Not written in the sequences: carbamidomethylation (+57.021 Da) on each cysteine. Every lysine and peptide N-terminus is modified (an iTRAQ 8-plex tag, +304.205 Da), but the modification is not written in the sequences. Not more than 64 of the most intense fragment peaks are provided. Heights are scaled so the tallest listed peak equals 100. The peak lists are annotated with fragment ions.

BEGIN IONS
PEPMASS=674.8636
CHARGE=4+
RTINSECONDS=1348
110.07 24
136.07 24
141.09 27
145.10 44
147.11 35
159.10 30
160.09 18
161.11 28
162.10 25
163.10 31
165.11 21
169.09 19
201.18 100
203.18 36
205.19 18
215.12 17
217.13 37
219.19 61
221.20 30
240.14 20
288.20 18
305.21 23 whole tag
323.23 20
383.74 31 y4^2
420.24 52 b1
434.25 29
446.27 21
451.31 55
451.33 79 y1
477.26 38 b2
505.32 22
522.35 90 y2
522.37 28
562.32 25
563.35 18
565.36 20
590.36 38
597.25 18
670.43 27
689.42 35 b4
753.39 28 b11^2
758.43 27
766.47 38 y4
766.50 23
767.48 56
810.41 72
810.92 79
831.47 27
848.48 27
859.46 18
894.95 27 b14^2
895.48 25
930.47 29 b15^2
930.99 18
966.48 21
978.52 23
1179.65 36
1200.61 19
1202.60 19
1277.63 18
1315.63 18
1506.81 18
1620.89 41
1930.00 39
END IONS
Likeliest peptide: DGLVTTDRN(deam)N(deam)LDPAAAPFAK
Conf.: 60%
Close rivals: DGLVTTDRN(deam)NLDPAAAPFAK via the M+1 peak 5%; DGLVTTDRNN(deam)LDPAAAPFAK via the M+1 peak 5%
The 1 Da shift has two readings: isotope or deamidation.
Neutral mass: 2695.425 Da

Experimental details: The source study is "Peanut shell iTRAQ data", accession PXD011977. The sample is from Arachis hypogaea. Sample details: run type: fraction series; material: shell; extract: high-pH reversed-phase peptide fraction; itraq channels: mixed treatment conditions. The peptides result from digestion with trypsin. The mass spectrometer was TripleTOF 5600.